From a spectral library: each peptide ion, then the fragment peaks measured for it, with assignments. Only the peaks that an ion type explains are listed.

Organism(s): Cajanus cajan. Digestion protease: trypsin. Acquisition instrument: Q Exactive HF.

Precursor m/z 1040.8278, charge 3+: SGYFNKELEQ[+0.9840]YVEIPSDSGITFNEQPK
136.076=59 immonium Y
229.118=8 int. VE
244.166=12 y2+
259.092=6 int. EQ[+0.9840]
300.119=10 int. PSD
308.124=9 b3+
444.173=6 int. PSDSG
534.753=8 b9++
557.255=8 int. PSDSGI
599.275=19 b10++
615.310=9 y5+
710.341=18 y13++
762.381=13 y6+
826.366=11 b7+
863.426=27 y7+
939.458=11 b8+
1033.527=8 y9+
1068.498=13 b9+
1120.562=16 y10+
1197.540=45 b10+
1235.586=7 y11+
1322.624=11 y12+
1360.598=20 b11+
1401.664=8 y13-H2O+
1402.650=8 y13-NH3+
1419.673=100 y13+
1588.718=8 b13+
Confidence: 0.99

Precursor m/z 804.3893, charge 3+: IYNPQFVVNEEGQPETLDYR
136.076=15 immonium Y
175.119=12 y1+
186.087=7 int. GQ
199.108=5 int. PE-CO
214.119=6 int. VN
216.097=6 int. NE-CO
226.119=20 int. PQ
227.103=8 int. PE
244.093=9 int. NE
249.160=12 a2+
276.134=10 int. QF
277.154=7 b2+
278.113=7 int. YN
338.182=68 y2+
340.162=5 int. NPQ
373.187=15 b3-H2O+
391.197=6 b3+
447.224=10 y7++
453.208=5 y3+
472.254=9 int. PQFV
556.262=6 int. PETLD
667.341=19 y5+
763.375=9 b6+
796.384=11 y6+
845.422=3 b7-NH3+
862.443=7 b7+
893.437=100 y7+
1061.490=3 y9-NH3+
1078.513=16 y9+
1207.555=8 y10+
Confidence: 0.99